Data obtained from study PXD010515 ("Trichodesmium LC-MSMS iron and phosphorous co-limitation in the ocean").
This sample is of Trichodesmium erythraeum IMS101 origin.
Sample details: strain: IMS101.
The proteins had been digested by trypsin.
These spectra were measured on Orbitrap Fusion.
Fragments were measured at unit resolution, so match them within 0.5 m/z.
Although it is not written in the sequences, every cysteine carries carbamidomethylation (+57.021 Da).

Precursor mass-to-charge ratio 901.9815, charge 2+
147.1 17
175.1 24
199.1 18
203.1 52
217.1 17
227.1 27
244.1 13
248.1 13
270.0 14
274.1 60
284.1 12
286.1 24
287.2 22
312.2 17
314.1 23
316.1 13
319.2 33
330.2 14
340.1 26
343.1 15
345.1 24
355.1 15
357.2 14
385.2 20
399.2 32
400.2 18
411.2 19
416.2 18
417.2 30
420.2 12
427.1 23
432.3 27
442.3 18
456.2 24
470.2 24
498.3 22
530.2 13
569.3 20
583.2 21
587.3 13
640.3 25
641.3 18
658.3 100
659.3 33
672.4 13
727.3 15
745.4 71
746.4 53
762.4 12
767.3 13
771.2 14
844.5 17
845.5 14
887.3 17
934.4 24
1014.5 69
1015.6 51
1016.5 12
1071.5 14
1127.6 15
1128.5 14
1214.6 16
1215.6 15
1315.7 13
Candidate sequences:
  AMAVDTSILGVSPEIATK (0.99)
Modifications: none
Chemical formula: C78H135N19O27S
Mass error: -0.6 ppm
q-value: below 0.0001
Source protein: Glucose-1-phosphate adenylyltransferase (Tery_4395, Q10WJ1)
Residues: 186-203
Species: Trichodesmium erythraeum
Ions assigned:
ion	m/z
y1 +K	147.1
y2 +T	248.1
y3 +A	319.2
y4 +I	432.3
y6 +PE	658.3
y7 +S	745.4
y8 +V	844.5
y10 +LG	1014.5
y12 +SI	1214.6
y13 +T	1315.7
b2 +AM	203.1
b3 +A	274.1
y6-H2O	640.3
b4-H2O	355.1
b5-H2O	470.2
a2	175.1
a4	345.1
y11 or b12-H2O	1127.6
y6+i	659.3
y10+i	1015.6